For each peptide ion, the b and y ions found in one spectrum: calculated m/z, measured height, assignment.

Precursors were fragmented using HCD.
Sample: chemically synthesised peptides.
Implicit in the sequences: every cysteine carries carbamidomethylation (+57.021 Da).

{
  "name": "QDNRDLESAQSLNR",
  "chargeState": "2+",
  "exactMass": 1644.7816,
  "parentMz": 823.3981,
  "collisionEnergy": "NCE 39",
  "mz_array": [175.1190,244.0928,289.1619,629.2638,701.8553,775.4057,871.3904,904.4483],
  "intensity_array": [1.000,0.112,0.086,0.105,0.457,0.137,0.123,0.227],
  "assignment": ["y1","b2","y2","b5","y12^2","y7","b7","y8"]
}

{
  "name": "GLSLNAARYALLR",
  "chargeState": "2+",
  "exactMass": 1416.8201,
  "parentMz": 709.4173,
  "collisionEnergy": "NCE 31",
  "mz_array": [171.1128,175.1190,258.1448,288.2030,401.2871,485.2718,509.2774,624.3646,635.3875,783.4471,1017.5476,1130.6317,1243.7157],
  "intensity_array": [0.107,1.000,0.318,0.121,0.041,0.036,0.035,0.039,0.154,0.057,0.205,0.273,0.637],
  "assignment": ["b2","y1","b3","y2","y3","b5","b10^2","y11^2","y5","b8","b10","b11","b12"]
}

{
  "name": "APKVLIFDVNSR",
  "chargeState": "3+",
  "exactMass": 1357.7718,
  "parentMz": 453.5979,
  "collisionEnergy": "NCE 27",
  "mz_array": [169.0972,175.1190,188.6006,238.1348,255.1759,262.1510,295.6483,297.1921,311.7180,369.1825,376.1939,385.2522,396.2605,442.7657,475.2623,509.3446,590.2892,595.8482,622.4286,644.3746,737.3577,769.4971,850.4418,884.5240,963.5258,1062.5942],
  "intensity_array": [0.034,0.041,0.005,0.031,0.019,0.062,0.013,0.031,0.020,0.110,0.511,0.011,0.081,0.054,0.611,0.547,1.000,0.034,0.637,0.041,0.630,0.049,0.031,0.120,0.019,0.015],
  "assignment": ["b2","y1","y3^2","y4^2","b5^2","y2","y5^2","b3","b6^2","y6^2","y3","b7^2","b4","b8^2","y4","b5","y5","y10^2","b6","y11^2","y6","b7","y7","b8","y8","y9"]
}

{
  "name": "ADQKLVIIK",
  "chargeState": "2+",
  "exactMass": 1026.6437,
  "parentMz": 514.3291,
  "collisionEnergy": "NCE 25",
  "mz_array": [147.1128,187.0713,260.1969,315.1299,328.1923,373.2809,384.7343,421.2971,443.2249,472.3493,478.8106,556.3090,585.4334,655.3774,713.5284,768.4614,841.5870,881.5455,956.6139],
  "intensity_array": [0.488,0.132,0.304,0.134,0.007,0.161,0.028,1.000,0.045,0.169,0.332,0.123,0.337,0.237,0.297,0.478,0.124,0.343,0.012],
  "assignment": ["y1","b2","y2","b3","b6^2","y3","b7^2","y7^2","b4","y4","y8^2","b5","y5","b6","y6","b7","y7","b8","y8"]
}

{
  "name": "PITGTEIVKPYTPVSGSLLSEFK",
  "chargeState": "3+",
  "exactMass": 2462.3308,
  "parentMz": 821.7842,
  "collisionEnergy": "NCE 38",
  "mz_array": [147.1128,211.1441,294.1812,312.1918,369.2133,423.2238,470.2609,510.2558,599.3035,623.3399,712.3876,736.4240,811.4560,823.4560,826.9484,880.4775,939.5510,967.5095,1066.5779,1085.5857,1163.6306,1264.6783,1427.7417,1524.7944,1652.8894],
  "intensity_array": [0.475,0.847,0.880,0.178,0.107,0.221,0.062,0.721,0.975,0.436,0.310,0.162,0.230,0.175,0.094,0.404,0.067,1.000,0.277,0.165,0.999,0.225,0.055,0.377,0.077],
  "assignment": ["y1","b2","y2","b3","b4","y3","b5","y4","b6","y5","b7","y6","b8","y7","y15^2","y8","b9","y9","y10","b21^2","y11","y12","y13","y14","y15"]
}

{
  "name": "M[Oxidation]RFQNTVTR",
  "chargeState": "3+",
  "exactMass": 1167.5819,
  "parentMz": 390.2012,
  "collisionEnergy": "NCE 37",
  "mz_array": [175.1190,276.1666,304.1438,375.2350,451.2122,476.2827,579.2708,590.3256,693.3137],
  "intensity_array": [1.000,0.922,0.137,0.497,0.129,0.202,0.175,0.138,0.100],
  "assignment": ["y1","y2","b2","y3","b3","y4","b4","y5","b5"]
}